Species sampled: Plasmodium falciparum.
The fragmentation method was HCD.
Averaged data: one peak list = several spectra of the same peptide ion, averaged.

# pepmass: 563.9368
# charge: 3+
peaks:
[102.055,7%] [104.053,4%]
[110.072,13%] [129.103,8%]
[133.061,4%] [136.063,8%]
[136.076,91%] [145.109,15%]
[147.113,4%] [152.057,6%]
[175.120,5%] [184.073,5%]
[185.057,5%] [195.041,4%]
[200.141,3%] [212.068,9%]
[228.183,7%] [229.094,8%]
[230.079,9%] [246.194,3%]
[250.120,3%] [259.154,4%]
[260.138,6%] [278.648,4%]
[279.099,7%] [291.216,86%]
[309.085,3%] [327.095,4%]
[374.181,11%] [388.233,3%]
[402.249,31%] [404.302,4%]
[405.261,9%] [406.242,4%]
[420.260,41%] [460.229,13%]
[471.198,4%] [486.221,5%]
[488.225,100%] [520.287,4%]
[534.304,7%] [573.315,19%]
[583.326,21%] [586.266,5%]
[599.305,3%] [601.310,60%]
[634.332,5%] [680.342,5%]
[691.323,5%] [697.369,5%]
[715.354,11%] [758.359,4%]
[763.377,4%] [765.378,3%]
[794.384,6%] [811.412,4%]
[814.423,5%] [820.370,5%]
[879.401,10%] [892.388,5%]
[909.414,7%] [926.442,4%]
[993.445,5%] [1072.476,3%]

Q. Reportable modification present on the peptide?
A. Yes. Modification list: an iTRAQ 4-plex tag on the N-terminus and an iTRAQ 4-plex tag on K11.

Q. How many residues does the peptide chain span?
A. Residues: 11.

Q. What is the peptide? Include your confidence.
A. (itraq4)-DNNIYDNNYEK(itraq4)
Probability correct: 99%
Other candidates: n/a

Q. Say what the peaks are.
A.
  291.216 y1 +K(itraq4)
  420.260 y2 +E
  583.326 y3 +Y
  697.369 y4 +N
  811.412 y5 +N
  926.442 y6 +D
  260.138 b1 +(itraq4)-D
  374.181 b2 +N
  488.225 b3 +N
  601.310 b4 +I
  879.401 b6 +YD
  993.445 b7 +N
  402.249 y2-H2O
  680.342 y4-NH3
  794.384 y5-NH3
  909.414 y6-NH3
  1072.476 y7-NH3
  471.198 b3-NH3
  460.229 a3
  573.315 a4
  229.094 NN internal
  230.079 DN internal
  279.099 YD internal
  102.055 Imm-E
  136.076 Imm-Y
  145.109 cleaved tag

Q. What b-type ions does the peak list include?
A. b1, b2, b3, b4, b6 and b7.

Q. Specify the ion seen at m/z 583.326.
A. Identity of m/z 583.326: y3 - the last 3 residues (YEK), charge 1+.

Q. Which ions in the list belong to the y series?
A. y1, y2, y3, y4, y5 and y6.